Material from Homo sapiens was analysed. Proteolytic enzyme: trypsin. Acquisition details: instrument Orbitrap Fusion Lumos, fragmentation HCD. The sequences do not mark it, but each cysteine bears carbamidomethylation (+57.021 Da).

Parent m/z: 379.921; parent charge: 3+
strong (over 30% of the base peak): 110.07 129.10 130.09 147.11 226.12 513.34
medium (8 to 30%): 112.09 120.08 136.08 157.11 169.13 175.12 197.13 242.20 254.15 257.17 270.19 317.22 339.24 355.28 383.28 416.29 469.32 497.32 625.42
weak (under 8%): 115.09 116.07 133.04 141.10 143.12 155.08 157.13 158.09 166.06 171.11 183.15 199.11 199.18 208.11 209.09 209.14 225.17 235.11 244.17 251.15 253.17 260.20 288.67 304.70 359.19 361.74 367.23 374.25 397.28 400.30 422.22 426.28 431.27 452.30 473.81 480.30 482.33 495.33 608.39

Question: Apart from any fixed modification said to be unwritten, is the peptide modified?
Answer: Modifications to report: none.

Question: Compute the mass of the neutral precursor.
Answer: 1136.741 Da, where the mass equals 3 times (m/z − 1.00728).

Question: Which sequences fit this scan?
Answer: RILNKPVGLK - very high, 99%

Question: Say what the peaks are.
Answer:
112.09	imm. R-NH3
129.10	y1-H2O
130.09	y1-NH3
143.12	int GL-CO
147.11	y1
169.13	int PV-CO
171.11	int GL
197.13	int PV
242.20	a2
253.17	b2-NH3
254.15	int PVG
257.17	y5++
260.20	y2
270.19	b2
304.70	b5-NH3++
317.22	y3
355.28	a3
361.74	b6++
367.23	int PVGL
374.25	precursor-NH3+++
383.28	b3
416.29	y4
426.28	y8-NH3++
431.27	b8-NH3++
469.32	a4
480.30	b4-NH3
497.32	b4
513.34	y5
608.39	b5-NH3
625.42	b5

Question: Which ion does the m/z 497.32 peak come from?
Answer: The peak at m/z 497.32 is b4: the first 4 residues (RILN), charge 1+.

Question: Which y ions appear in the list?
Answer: y1, y2, y3, y4 and y5.